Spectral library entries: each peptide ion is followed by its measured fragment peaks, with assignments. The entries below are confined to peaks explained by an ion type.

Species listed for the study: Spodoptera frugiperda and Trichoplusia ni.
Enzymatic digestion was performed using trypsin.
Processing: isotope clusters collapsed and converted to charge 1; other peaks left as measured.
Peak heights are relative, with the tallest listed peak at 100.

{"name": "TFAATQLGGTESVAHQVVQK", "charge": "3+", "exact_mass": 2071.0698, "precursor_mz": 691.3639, "mz": [1339.699, 221.129, 249.124, 1452.778, 320.161, 1563.809, 1823.963, 1681.881, 809.463, 738.425, 230.114, 1282.658, 147.113, 258.143, 995.569, 374.242, 129.103, 120.081, 275.172, 1124.592, 868.442, 601.367, 257.161, 391.195, 904.469, 641.843, 302.150, 242.150, 219.113, 301.151, 903.974, 212.105, 1322.672, 473.307], "RelativeIntensity": [100, 91, 47, 42, 32, 25, 23, 21, 19, 18, 14, 14, 12, 11, 10, 10, 9, 9, 8, 8, 7, 6, 6, 6, 5, 4, 3, 3, 3, 3, 3, 3, 3, 3], "label": ["y13", "a2", "b2", "y14", "b3", "y15-NH3", "y18", "y16", "y7", "y6", "internal-TQ", "y12", "y1", "y2-NH3", "y9", "y3", "y1-H2O", "immonium F", "y2", "y10", "y17-NH3(2+)", "y5", "y2-H2O", "b4", "y18-NH3(2+) iso1", "y12(2+)", "b3-H2O", "internal-QL", "internal-FA", "internal-ATQ", "y18-NH3(2+)", "internal-TQ-H2O", "y13-NH3", "y4"]}
Posterior probability: 99%

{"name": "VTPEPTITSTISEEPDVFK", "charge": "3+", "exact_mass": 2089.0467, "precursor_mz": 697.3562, "mz": [950.448, 605.331, 173.129, 201.124, 294.181, 863.412, 199.109, 147.113, 129.102, 734.377, 217.081, 393.249, 413.236, 1251.611, 171.113, 213.086, 120.082], "RelativeIntensity": [100, 32, 23, 22, 20, 17, 9, 9, 8, 7, 7, 6, 6, 6, 6, 6, 5], "label": ["y8", "y5", "a2", "b2", "y2", "y7", "internal-TP", "y1", "y1-H2O", "y6", "internal-SE", "y3", "internal-PTIT", "y11", "internal-TP-CO", "internal-PD", "immonium F"]}
Posterior probability: 99%

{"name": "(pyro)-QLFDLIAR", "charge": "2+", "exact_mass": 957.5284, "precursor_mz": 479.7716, "mz": [120.081, 587.354, 472.321, 246.156, 359.240, 263.103, 175.119, 487.216, 197.130], "RelativeIntensity": [100, 84, 82, 61, 52, 21, 19, 18, 10], "label": ["immonium F", "y5", "y4", "y2", "y3", "internal-FD", "y1", "b4", "a2"]}
Posterior probability: 99%